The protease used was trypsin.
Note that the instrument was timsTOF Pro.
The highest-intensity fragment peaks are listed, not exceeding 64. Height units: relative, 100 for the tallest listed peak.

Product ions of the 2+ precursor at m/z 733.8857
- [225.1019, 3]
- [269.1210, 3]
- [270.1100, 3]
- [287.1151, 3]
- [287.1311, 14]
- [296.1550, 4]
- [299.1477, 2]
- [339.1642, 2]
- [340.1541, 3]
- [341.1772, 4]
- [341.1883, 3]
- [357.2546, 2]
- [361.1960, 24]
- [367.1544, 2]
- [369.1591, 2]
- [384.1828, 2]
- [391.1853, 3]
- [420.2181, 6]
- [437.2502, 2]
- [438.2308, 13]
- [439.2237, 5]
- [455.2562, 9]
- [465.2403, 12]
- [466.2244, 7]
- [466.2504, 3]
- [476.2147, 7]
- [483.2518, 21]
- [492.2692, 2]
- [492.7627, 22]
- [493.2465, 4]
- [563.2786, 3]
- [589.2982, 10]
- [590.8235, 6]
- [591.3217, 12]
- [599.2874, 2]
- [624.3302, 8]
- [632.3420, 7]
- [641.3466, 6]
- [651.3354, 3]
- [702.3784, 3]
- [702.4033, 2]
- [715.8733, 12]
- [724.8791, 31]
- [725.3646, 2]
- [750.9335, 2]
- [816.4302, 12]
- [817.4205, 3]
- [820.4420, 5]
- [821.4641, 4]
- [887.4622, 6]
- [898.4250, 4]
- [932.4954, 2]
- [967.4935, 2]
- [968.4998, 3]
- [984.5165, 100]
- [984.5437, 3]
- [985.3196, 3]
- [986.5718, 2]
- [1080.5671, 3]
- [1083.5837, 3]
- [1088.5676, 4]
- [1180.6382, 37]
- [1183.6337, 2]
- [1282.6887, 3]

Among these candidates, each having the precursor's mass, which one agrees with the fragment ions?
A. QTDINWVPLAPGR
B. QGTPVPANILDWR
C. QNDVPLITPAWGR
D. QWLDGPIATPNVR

B (QGTPVPANILDWR).

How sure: 99%
Explained peaks: y8 at 984.5165 | y10 at 1180.6382 | p-H2O 2+ at 724.8791 | y2 at 361.1960 | y8 2+ at 492.7627 | b5 at 483.2518 | b3 at 287.1311 | y6 at 816.4302 | b5-H2O at 465.2403 | y4 at 589.2982 | a5 at 455.2562 | int PANILD at 624.3302 | y11-H2O 2+ at 632.3420 | b5-NH3 at 466.2244 | y3 at 476.2147 | y7 at 887.4622 | y10 2+ at 590.8235 | y11 2+ at 641.3466 | b11-H2O at 1088.5676 | b6-NH3 at 563.2786 | b3-NH3 at 270.1100 | y5 at 702.3784 | b7 at 651.3354 | y9 at 1083.5837 | b3-H2O at 269.1210 | y8-NH3 at 967.4935 | p-NH3 2+ at 725.3646 | b4 at 384.1828 | b4-NH3 at 367.1544